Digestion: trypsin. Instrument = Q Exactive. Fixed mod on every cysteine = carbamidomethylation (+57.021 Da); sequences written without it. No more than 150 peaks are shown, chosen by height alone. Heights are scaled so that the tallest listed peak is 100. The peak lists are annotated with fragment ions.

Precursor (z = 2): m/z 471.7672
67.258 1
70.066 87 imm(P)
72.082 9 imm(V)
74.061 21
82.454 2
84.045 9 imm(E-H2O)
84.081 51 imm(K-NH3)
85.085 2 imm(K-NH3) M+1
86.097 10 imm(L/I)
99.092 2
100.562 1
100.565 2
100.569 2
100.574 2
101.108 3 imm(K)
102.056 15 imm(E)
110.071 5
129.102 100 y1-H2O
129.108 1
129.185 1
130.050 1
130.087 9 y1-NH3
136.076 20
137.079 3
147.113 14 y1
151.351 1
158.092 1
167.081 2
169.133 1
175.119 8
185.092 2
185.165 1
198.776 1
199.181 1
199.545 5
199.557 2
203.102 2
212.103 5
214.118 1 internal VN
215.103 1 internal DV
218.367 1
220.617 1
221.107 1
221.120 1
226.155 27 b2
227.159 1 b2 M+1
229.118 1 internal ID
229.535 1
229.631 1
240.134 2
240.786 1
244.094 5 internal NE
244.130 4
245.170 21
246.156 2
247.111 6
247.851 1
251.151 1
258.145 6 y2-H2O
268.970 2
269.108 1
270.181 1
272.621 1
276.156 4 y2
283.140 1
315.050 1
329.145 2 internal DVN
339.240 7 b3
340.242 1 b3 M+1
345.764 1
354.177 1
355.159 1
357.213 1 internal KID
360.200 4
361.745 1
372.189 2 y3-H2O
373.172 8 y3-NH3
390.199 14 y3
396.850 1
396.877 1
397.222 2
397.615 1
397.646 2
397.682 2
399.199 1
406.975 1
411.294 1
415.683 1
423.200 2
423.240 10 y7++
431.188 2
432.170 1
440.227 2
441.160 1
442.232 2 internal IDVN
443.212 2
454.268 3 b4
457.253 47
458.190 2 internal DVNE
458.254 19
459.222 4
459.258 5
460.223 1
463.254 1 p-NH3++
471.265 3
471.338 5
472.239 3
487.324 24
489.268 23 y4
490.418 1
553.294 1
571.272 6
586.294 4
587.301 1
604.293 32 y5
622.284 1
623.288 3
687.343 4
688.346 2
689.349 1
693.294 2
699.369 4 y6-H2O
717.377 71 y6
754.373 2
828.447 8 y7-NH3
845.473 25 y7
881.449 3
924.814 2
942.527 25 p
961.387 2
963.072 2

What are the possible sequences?
PKIDVNEK
ID confidence: confident, 99%

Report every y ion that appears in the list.
y1, y2, y3, y4, y5, y6 and y7.

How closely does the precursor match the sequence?
The error is +1.7 ppm, given a calculated m/z of 471.7664.